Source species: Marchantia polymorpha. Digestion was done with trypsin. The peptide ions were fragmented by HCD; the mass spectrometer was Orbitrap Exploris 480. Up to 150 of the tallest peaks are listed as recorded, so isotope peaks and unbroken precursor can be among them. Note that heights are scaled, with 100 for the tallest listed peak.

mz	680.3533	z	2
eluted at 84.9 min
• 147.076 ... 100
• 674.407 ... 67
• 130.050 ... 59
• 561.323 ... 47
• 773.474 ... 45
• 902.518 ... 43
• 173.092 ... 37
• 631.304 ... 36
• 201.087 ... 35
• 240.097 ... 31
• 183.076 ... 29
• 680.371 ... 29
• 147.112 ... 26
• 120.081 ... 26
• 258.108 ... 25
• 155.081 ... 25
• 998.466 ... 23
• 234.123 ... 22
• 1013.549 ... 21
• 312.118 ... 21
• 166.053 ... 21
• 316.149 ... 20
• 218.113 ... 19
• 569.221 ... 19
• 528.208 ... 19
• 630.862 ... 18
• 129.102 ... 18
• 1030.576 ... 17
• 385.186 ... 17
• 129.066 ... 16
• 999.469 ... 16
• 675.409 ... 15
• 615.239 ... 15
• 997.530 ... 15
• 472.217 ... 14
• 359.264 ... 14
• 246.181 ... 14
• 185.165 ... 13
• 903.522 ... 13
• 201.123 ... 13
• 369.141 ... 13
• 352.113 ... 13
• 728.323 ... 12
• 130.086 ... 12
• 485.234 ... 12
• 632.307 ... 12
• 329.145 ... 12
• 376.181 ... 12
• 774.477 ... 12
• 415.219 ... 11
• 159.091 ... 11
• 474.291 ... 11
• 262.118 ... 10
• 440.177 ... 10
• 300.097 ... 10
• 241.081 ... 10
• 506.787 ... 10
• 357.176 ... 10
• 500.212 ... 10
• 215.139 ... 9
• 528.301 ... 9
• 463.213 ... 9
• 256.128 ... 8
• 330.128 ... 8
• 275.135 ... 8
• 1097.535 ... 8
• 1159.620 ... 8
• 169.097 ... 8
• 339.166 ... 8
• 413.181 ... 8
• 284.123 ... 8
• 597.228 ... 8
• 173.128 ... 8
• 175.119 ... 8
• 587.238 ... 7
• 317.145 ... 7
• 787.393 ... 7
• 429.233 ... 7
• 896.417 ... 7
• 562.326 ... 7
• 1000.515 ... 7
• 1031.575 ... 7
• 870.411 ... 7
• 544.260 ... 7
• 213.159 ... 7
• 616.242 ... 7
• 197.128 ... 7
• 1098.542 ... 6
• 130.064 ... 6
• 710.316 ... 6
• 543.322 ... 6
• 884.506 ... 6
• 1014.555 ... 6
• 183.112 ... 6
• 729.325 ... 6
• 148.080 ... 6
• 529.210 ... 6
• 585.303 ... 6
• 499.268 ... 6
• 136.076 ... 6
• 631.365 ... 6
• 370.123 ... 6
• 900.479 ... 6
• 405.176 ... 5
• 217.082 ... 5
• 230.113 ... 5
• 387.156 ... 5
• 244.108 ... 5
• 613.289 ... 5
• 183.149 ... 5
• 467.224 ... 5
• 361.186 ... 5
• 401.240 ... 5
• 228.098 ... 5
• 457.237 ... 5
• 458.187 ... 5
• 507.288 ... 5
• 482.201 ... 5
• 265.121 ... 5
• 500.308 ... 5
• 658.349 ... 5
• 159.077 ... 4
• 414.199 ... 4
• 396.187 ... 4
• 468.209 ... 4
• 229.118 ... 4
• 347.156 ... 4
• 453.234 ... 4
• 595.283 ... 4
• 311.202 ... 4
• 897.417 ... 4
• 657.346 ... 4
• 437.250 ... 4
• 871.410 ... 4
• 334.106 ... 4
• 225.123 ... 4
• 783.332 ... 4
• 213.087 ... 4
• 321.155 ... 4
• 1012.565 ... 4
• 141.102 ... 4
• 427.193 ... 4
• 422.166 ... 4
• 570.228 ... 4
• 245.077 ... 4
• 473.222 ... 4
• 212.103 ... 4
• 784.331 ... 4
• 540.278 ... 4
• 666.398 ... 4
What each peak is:
- y1 +K, 147.112
- y2 +V, 246.181
- y3 +L, 359.264
- y4 +D, 474.291
- y5 +S, 561.323
- y6 +L, 674.407
- y7 +V, 773.474
- y8 +E, 902.518
- y9 +Q, 1030.576
- y10 +E, 1159.620
- b2 +EA, 201.087
- b3 +E, 330.128
- b4 +Q, 458.187
- y1-H2O, 129.102
- y1-NH3, 130.086
- y8-H2O, 884.506
- y9-H2O, 1012.565
- y9-NH3, 1013.549
- y9-H2O 2+, 506.787
- b2-H2O, 183.076
- b3-H2O, 312.118
- b4-H2O, 440.177
- b5-H2O, 569.221
- a2, 173.092
- internal-LSD, 316.149
- internal-AEQ, 329.145
- internal-QEV-H2O, 339.166
- internal-QEV, 357.176
- internal-VLSD, 415.219
- internal-EVLS, 429.233
- y9-H2O 2+ 13C, 507.288
- y5 13C, 562.326
- b5-H2O 13C, 570.228
- y6 13C, 675.409
- y7 13C, 774.477
- y8 13C, 903.522
- y9-NH3 13C, 1014.555
- y9 13C, 1031.575
What it could be: {"EAEQEVLSDLVK": "confident"}
Elemental formula: C58H98N14O23 | Monoisotopic mass: 1358.6929 Da | Precursor mass error: -0.6 ppm | Bond coverage: 10 of 11 | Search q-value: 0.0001 | Measured neutral mass: 1358.692 Da